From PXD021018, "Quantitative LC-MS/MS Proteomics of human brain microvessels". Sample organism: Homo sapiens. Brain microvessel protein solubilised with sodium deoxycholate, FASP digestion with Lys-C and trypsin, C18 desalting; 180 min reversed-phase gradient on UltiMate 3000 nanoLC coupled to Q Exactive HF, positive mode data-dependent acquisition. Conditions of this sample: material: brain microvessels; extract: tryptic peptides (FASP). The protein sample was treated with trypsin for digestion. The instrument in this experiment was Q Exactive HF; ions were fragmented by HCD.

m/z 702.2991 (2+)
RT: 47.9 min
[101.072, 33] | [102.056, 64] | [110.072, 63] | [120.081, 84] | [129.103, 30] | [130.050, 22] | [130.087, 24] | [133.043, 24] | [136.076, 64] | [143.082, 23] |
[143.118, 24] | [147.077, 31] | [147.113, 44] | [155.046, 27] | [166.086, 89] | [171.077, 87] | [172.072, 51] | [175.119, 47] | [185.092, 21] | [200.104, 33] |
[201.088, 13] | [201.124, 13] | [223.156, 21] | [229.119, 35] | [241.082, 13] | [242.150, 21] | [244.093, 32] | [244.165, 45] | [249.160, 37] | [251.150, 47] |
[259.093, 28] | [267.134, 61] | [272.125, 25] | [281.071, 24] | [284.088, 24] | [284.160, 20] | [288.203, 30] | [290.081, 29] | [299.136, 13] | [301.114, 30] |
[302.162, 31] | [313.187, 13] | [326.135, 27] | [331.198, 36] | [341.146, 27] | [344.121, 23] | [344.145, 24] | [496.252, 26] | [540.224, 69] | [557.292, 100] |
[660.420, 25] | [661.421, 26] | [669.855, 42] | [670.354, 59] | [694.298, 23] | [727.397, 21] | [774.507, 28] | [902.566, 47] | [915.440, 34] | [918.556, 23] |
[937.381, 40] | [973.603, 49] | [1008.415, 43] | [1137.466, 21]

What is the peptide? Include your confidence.
HLC[Carbamidomethyl]EPGADGAETF, 0.99

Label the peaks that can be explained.
E immonium: 102.056
H immonium: 110.072
F immonium: 120.081
C(cam) immonium: 133.043
y1: 166.086
a2: 223.156
int GAD: 244.093
b2: 251.150
y2: 267.134
int GADG: 301.114
int PGAD: 341.146
b4: 540.224
b6: 694.298
b9: 937.381
b10: 1008.415
b11: 1137.466

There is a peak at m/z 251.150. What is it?
The signal at m/z 251.150 corresponds to b2, namely the first 2 residues (HL), charge 1+.